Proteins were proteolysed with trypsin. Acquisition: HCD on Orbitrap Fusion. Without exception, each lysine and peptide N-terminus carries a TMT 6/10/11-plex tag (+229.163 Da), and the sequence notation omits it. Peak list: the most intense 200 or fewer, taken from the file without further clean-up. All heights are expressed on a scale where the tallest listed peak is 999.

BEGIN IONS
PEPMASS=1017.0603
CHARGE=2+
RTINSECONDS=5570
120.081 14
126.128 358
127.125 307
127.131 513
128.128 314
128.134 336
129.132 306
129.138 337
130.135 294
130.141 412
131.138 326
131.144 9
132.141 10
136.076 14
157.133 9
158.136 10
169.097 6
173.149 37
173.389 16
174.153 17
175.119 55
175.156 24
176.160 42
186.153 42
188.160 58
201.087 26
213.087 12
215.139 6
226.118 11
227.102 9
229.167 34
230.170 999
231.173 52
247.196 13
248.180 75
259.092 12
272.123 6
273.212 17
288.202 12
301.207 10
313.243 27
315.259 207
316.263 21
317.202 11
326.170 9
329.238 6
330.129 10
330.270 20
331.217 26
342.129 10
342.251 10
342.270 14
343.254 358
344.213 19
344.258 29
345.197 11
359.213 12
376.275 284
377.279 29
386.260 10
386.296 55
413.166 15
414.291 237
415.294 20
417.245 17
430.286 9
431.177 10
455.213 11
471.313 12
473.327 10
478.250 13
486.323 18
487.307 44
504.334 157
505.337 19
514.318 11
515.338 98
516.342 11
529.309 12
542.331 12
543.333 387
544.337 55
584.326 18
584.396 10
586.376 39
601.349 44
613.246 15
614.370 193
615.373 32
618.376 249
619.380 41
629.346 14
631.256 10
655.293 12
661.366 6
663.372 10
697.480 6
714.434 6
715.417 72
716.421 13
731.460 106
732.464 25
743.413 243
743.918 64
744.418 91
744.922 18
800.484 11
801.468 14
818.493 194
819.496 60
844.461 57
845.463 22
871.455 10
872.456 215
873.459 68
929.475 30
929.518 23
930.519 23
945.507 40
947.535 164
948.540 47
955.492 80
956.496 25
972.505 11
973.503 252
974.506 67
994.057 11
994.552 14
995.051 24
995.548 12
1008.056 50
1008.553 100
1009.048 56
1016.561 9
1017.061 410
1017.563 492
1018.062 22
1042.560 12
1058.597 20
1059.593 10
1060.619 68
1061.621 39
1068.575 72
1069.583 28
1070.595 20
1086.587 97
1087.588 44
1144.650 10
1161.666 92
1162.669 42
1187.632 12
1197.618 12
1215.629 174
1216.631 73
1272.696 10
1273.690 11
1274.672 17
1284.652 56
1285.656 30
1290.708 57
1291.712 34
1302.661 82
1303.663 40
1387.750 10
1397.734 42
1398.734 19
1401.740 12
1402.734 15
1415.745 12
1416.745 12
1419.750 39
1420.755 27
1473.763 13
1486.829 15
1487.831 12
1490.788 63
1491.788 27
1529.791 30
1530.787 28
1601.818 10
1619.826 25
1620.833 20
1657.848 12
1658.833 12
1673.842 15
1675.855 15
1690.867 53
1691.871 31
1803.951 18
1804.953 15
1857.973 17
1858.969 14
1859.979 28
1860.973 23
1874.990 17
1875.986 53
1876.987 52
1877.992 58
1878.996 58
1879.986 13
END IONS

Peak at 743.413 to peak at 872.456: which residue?
It works out to 129.043, which fits glutamate (E) (residue mass 129.043).

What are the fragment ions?
y1	376.275
y2	504.334
y3	618.376
y4	731.460
y5	818.493
y6	947.535
y7	1060.619
y8	1161.666
y9	1290.708
y10	1419.750
y11	1490.788
y12	1619.826
y13	1690.867
b1	343.254
b2	414.291
b3	543.333
b4	614.370
b5	743.413
b6	872.456
b7	973.503
b8	1086.587
b9	1215.629
b10	1302.661
b11	1415.745
b12	1529.791
b13	1657.848
y2-H2O	486.323
y2-NH3	487.307
y3-NH3	601.349
y4-NH3	714.434
y5-H2O	800.484
y5-NH3	801.468
y6-H2O	929.518
y8-NH3	1144.650
y9-H2O	1272.696
y9-NH3	1273.690
y10-H2O	1401.740
y10-NH3	1402.734
y11-NH3	1473.763
y12-H2O	1601.818
y13-NH3	1673.842
b7-H2O	955.492
b8-H2O	1068.575
b9-H2O	1197.618
b10-H2O	1284.652
b11-H2O	1397.734
a1	315.259
a2	386.296
a3	515.338
a4	586.376
a5	715.417
a6	844.461
a7	945.507
a8	1058.597
a9	1187.632
a10	1274.672
a11	1387.750
prec-H2O^2	1008.056
prec-NH3^2	1008.553
prec^2	1017.061
internal AE	201.087
internal TI	215.139
internal EE	259.092
internal AEA	272.123
internal EAE	330.129
internal AEET	431.177
intact tag	230.170
reporter	126.128
reporter	127.125
reporter	127.131
reporter	128.128
reporter	128.134
reporter	129.132
reporter	129.138
reporter	130.135
reporter	130.141
reporter	131.138
reporter	131.144
reporter isotope	132.141
intact tag isotope	231.173
a1 isotope	316.263
b1 isotope	344.258
y1 isotope	377.279
b2 isotope	415.294
y2 isotope	505.337
a3 isotope	516.342
b3 isotope	544.337
b4 isotope	615.373
y3 isotope	619.380
a5 isotope	716.421
y4 isotope	732.464
b5 isotope	744.418
y5 isotope	819.496
a6 isotope	845.463
b6 isotope	873.459
y6-H2O isotope	930.519
y6 isotope	948.540
b7-H2O isotope	956.496
b7 isotope	974.506
prec-NH3^2 isotope	1009.048
prec^2 isotope	1017.563
prec^2 2nd isotope	1018.062
a8 isotope	1059.593
y7 isotope	1061.621
b8-H2O isotope	1069.583
b8-H2O 2nd isotope	1070.595
b8 isotope	1087.588
y8 isotope	1162.669
b9 isotope	1216.631
b10-H2O isotope	1285.656
y9 isotope	1291.712
b10 isotope	1303.663
b11-H2O isotope	1398.734
b11 isotope	1416.745
y10 isotope	1420.755
y11 isotope	1491.788
b12 isotope	1530.787
y12 isotope	1620.833
y13 isotope	1691.871

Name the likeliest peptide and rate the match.
LAEAEETIESLNQK (0.99)

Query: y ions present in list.
y1, y2, y3, y4, y5, y6, y7, y8, y9, y10, y11, y12 and y13.

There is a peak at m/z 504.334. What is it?
m/z 504.334, ion y2, the last 2 residues (QK), charge 1+.

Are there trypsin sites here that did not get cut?
Missed sites: 0.

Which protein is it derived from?
Myosin heavy chain, muscle (Mhc, P05661), residues 1396 to 1409; it is shared, with other genes numbering 1.